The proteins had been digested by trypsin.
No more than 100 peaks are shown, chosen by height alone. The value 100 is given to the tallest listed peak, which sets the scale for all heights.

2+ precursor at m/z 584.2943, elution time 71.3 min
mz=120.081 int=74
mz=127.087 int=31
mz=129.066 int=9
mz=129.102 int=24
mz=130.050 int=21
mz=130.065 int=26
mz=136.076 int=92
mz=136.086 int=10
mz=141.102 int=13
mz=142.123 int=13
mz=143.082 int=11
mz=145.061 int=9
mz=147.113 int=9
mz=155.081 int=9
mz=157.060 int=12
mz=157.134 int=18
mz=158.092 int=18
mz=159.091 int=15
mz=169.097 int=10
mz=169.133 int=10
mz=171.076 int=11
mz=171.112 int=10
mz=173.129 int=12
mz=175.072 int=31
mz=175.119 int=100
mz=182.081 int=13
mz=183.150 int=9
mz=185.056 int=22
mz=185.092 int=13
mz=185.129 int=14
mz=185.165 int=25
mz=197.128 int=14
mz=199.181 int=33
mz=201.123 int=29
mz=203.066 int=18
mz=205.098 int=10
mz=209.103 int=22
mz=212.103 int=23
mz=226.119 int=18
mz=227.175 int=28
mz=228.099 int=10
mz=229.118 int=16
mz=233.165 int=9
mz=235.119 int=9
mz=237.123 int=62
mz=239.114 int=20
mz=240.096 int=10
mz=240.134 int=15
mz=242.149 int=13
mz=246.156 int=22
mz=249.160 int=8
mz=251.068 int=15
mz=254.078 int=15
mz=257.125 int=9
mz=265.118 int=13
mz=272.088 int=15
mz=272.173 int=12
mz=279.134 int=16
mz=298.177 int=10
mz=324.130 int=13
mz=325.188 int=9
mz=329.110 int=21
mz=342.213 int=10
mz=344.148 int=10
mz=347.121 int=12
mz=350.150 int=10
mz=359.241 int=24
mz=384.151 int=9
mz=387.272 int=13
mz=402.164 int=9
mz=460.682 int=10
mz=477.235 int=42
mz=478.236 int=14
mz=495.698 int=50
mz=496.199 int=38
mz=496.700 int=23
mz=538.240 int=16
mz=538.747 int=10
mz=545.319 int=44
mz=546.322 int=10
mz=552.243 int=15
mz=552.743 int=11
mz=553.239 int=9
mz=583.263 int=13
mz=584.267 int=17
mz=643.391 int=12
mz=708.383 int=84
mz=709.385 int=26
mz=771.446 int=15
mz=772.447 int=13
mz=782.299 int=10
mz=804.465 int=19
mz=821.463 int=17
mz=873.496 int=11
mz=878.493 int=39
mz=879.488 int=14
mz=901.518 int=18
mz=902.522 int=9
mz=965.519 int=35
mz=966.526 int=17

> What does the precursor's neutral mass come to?
The neutral mass is 1166.574 Da, from (m/z − 1.00728) × 2.

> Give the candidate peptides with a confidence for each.
DSSGLYWLAR, probability 99%

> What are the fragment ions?
immonium Y at 136.08, y1-NH3 at 158.09, immonium W at 159.09, a2 at 175.07, y1 at 175.12, b2-H2O at 185.06, b2 at 203.07, y2 at 246.16, b3-H2O at 272.09, b4-H2O at 329.11, y3-NH3 at 342.21, b4 at 347.12, y3 at 359.24, y4 at 545.32, y4 iso1 at 546.32, y5 at 708.38, y5 iso1 at 709.39, y6 at 821.46, y7 at 878.49, y8 at 965.52, y8 iso1 at 966.53

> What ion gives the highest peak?
The peak at m/z 175.119 belongs to y1, i.e. the last residue (R), charge 1+.

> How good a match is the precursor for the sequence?
Calculated m/z 584.2933 implies an error of +1.7 ppm.

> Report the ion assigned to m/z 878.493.
For m/z 878.493, the assignment is y7: the last 7 residues (GLYWLAR), charge 1+.